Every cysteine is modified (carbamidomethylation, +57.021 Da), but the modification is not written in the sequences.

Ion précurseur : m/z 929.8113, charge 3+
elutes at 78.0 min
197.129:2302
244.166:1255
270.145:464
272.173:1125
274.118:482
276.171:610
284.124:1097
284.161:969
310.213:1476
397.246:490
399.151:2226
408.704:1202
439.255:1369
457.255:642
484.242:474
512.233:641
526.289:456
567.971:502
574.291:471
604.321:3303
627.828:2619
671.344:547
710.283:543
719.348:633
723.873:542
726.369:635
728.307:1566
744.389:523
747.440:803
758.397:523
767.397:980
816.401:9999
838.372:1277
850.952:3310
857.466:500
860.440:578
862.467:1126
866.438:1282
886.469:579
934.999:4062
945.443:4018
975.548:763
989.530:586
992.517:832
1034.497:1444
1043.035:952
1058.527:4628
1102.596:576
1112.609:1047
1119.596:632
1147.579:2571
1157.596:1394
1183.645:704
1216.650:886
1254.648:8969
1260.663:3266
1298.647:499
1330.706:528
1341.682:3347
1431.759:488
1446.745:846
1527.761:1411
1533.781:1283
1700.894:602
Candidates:
1. FKEFGNDPVLIWSPVIEPDFGQPR - 0.99
PTMs: none; Molecular formula: C132H191N31O36; Precursor mass error: +1.9 ppm; Explained intensity: 67%; Bonds covered: 15 of 23; Protein: Carboxylic ester hydrolase (PSYICH_LOCUS3171, A0A9P0CPX3); Precursor neutral mass: 2786.412 Da; Order not fixed by the main ion series: F1-K2, E3-D7, P8-V9, G21-Q22, P23-R24
Explained peaks:
197.129:2302 "internal-PV"
244.166:1255 "unassigned"
270.145:464 "unassigned"
272.173:1125 "y2"
274.118:482 "internal-WS"
276.171:610 "b2"
284.124:1097 "unassigned"
284.161:969 "internal-SPV"
310.213:1476 "internal-PVL"
397.246:490 "internal-SPVI"
399.151:2226 "unassigned"
408.704:1202 "y7++"
439.255:1369 "internal-PVIE"
457.255:642 "y4"
484.242:474 "unassigned"
512.233:641 "unassigned"
526.289:456 "unassigned"
567.971:502 "unassigned"
574.291:471 "b10++"
604.321:3303 "y5"
627.828:2619 "y11++"
671.344:547 "y12++"
710.283:543 "unassigned"
719.348:633 "y6"
723.873:542 "b12++"
726.369:635 "unassigned"
728.307:1566 "unassigned"
744.389:523 "unassigned"
747.440:803 "unassigned"
758.397:523 "unassigned"
767.397:980 "b13++"
816.401:9999 "y7"
838.372:1277 "b7"
850.952:3310 "unassigned"
857.466:500 "unassigned"
860.440:578 "unassigned"
862.467:1126 "unassigned"
866.438:1282 "unassigned"
886.469:579 "unassigned"
934.999:4062 "unassigned"
945.443:4018 "y8"
975.548:763 "unassigned"
989.530:586 "unassigned"
992.517:832 "unassigned"
1034.497:1444 "b9"
1043.035:952 "unassigned"
1058.527:4628 "y9"
1102.596:576 "unassigned"
1112.609:1047 "unassigned"
1119.596:632 "unassigned"
1147.579:2571 "b10"
1157.596:1394 "y10"
1183.645:704 "unassigned"
1216.650:886 "unassigned"
1254.648:8969 "y11"
1260.663:3266 "b11"
1298.647:499 "b23-NH3++"
1330.706:528 "unassigned"
1341.682:3347 "y12"
1431.759:488 "unassigned"
1446.745:846 "b12"
1527.761:1411 "y13"
1533.781:1283 "b13"
1700.894:602 "unassigned"

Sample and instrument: Source organism: Psylliodes chrysocephalus. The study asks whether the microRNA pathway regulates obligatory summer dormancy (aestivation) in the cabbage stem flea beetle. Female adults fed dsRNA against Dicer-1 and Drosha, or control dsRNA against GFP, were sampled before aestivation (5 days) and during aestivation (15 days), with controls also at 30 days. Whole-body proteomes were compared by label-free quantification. Experimental condition: material: whole body, adult females (pool of 4). The proteins had been digested by trypsin. Mass spectrometer Q Exactive, fragmentation HCD.